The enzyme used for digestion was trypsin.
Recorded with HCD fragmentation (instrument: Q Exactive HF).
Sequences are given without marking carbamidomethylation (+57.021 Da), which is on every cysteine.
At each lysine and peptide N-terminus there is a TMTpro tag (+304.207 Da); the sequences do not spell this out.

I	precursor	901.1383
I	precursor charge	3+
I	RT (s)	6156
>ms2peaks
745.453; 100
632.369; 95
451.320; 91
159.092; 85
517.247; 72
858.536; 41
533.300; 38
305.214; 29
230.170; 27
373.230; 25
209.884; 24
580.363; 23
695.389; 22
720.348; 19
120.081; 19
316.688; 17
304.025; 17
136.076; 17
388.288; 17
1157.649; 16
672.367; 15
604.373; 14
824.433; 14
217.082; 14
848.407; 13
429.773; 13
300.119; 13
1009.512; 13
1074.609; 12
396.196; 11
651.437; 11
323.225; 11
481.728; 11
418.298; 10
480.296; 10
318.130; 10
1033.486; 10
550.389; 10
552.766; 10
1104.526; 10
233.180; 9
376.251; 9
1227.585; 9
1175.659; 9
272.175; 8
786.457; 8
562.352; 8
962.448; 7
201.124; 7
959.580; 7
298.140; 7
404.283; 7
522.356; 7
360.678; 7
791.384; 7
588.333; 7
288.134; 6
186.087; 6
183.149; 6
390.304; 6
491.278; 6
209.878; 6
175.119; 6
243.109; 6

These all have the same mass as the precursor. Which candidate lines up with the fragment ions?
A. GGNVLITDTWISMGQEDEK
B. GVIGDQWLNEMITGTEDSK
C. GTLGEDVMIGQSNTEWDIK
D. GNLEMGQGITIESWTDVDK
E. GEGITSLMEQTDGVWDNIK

GGNVLITDTWISMGQEDEK (A). The b and y ions that match come to 13 for A, 1 for B, 1 for C, 1 for D and 2 for E.

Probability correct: 0.99
Matched peaks: Imm-W = 159.092 | internal-GQ = 186.087 | internal-IS = 201.124 | internal-TD = 217.082 | internal-TW = 288.134 | internal-TDT-H2O = 300.119 | intact tag = 305.214 | internal-TDT = 318.130 | y1 = 451.320 | b3 = 533.300 | y2-H2O = 562.352 | y2 = 580.363 | a4 = 604.373 | b4 = 632.369 | y3 = 695.389 | b5 = 745.453 | y4 = 824.433 | b6 = 858.536 | b7 = 959.580 | y6 = 1009.512 | b8 = 1074.609 | b9-H2O = 1157.649 | b9 = 1175.659 | y8 = 1227.585